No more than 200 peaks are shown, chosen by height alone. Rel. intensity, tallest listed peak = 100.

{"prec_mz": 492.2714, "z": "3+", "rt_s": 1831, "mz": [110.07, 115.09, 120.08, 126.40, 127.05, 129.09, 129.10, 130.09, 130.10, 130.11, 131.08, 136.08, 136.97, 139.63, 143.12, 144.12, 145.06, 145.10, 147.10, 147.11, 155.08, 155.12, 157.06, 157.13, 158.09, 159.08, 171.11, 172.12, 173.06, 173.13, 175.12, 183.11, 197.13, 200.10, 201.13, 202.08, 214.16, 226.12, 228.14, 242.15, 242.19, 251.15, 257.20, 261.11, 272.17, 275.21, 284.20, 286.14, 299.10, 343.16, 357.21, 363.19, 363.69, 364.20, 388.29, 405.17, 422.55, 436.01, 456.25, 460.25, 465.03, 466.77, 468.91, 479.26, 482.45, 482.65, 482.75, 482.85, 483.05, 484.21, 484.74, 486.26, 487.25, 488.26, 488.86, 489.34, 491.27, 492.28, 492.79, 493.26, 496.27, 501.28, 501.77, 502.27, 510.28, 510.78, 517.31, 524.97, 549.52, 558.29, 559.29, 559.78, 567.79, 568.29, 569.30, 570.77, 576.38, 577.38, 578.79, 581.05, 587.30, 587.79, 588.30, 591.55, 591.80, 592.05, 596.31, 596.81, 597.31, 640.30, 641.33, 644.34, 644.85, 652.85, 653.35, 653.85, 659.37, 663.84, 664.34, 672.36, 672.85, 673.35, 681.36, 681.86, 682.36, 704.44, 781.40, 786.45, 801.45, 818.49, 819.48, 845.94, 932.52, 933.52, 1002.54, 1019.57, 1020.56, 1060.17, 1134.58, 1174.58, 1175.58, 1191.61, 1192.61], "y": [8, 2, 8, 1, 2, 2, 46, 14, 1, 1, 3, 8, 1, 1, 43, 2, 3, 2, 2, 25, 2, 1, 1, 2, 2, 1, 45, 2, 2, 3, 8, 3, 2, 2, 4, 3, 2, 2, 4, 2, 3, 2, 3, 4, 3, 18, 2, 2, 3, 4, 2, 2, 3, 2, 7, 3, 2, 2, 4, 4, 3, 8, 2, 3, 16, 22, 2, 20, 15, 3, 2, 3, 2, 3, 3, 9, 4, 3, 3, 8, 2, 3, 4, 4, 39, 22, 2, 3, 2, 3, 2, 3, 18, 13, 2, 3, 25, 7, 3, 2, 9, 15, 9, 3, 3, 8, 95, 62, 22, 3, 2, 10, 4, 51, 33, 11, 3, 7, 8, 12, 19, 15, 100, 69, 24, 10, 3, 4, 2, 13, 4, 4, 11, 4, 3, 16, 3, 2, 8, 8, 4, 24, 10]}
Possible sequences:
  LGLGDSNNQSTLKK, 99%
Modifications: none | Chemical formula: C61H107N19O23 | Explained intensity: 78% | Bonds covered: 13 of 13 | Species: Homo sapiens | Stretches of unproven order: none
Interpreted peaks: 129.10 [y1-H2O] | 130.09 [y1-NH3] | 130.11 [y1-H2O iso1] | 143.12 [a2] | 144.12 [a2 iso1] | 145.06 [int. GD-CO] | 147.11 [y1] | 171.11 [b2] | 172.12 [b2 iso1] | 173.06 [int. GD] | 202.08 [int. SN] | 228.14 [int. GLG] | 242.19 [int. LK] | 257.20 [y2-H2O] | 275.21 [y2] | 284.20 [b3] | 286.14 [int. LGD] | 343.16 [int. GLGD] | 388.29 [y3] | 456.25 [b5] | 466.77 [y8++] | 486.26 [parent-H2O+++] | 489.34 [y4] | 501.28 [y9-H2O++] | 501.77 [y9-NH3++] | 502.27 [y9-NH3++ iso1] | 510.28 [y9++] | 510.78 [y9++ iso1] | 567.79 [y10++] | 568.29 [y10++ iso1] | 576.38 [y5] | 577.38 [y5 iso1] | 587.30 [y11-H2O++] | 587.79 [y11-NH3++] | 588.30 [y11-NH3++ iso1] | 596.31 [y11++] | 596.81 [y11++ iso1] | 597.31 [y11++ iso2] | 640.30 [b7-NH3] | 644.34 [y12-NH3++] | 644.85 [y12-NH3++ iso1] | 652.85 [y12++] | 653.35 [y12++ iso1] | 653.85 [y12++ iso2] | 672.36 [y13-H2O++] | 672.85 [y13-NH3++] | 673.35 [y13-NH3++ iso1] | 681.36 [y13++] | 681.86 [y13++ iso1] | 682.36 [y13++ iso2] | 704.44 [y6] | 801.45 [y7-NH3] | 818.49 [y7] | 932.52 [y8] | 933.52 [y8 iso1] | 1019.57 [y9] | 1134.58 [y10] | 1174.58 [y11-NH3] | 1175.58 [y11-NH3 iso1] | 1191.61 [y11] | 1192.61 [y11 iso1]

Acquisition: Material from Homo sapiens was analysed. The protein sample was treated with trypsin for digestion. Which fragmentation method? HCD.